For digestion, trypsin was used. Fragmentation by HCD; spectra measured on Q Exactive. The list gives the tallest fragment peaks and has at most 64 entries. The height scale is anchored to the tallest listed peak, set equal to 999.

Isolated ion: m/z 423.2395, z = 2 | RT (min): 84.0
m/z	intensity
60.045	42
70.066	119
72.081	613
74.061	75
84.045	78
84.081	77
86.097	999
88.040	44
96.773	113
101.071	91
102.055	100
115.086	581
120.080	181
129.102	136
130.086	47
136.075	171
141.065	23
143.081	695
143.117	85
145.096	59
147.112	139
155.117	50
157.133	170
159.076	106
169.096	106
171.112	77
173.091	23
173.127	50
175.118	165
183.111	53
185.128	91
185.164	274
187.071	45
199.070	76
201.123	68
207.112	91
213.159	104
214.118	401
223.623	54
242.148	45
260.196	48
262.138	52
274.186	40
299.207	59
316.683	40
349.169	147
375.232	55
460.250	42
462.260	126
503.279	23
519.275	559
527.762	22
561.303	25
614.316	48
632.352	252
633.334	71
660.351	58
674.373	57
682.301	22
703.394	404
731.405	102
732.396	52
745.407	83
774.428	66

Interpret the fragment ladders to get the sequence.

The precursor m/z of 423.2395 at charge 2+ translates to a neutral mass of 844.464 Da.

y ions, from the C-terminus, starting at water plus a proton (19.018):
y1 147.112: +128.094 = K
y2 262.138: +115.026 = D
y3 349.169: +87.031 = S
y5 519.275: +170.106 = a gap, perhaps A + V, or G + L/I
y6 632.352: +113.077 = L/I
y7 703.394: +71.042 = A
y8 774.428: +71.034 = A
Subtracting the last y ion from MH+: 71.04 = A

Series: b; read from: N-terminus; start: a proton (1.007):
b2 143.081: +142.074 = tentatively A + A
b3 214.118: +71.037 = A

The steps fix AAAL<170.106>SDK, where a mass stands for residues that they leave open. Mass does not tell L from I, so L stands for either.

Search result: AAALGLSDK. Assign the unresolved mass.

GL accounts for the 170.106 gap (calc. 170.106).
The whole peptide comes to 844.465 Da, against 844.464 measured.

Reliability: 99%
Annotated peaks: 86.097: imm. L/I; 143.081: b2; 115.086: a2; 519.275: y5; 703.394: y7; 214.118: b3; 632.352: y6; 157.133: int AL-CO; 349.169: y3; 147.112: y1; 129.102: y1-H2O; 185.128: int AL; 143.117: int LG-CO; 84.081: imm. K-NH3; 171.112: int LG; 201.123: int LS; 774.428: y8; 183.111: int LS-H2O; 262.138: y2; 173.127: int LS-CO; 130.086: y1-NH3; 242.148: int ALG; 88.040: imm. D; 60.045: imm. S; 316.683: y6^2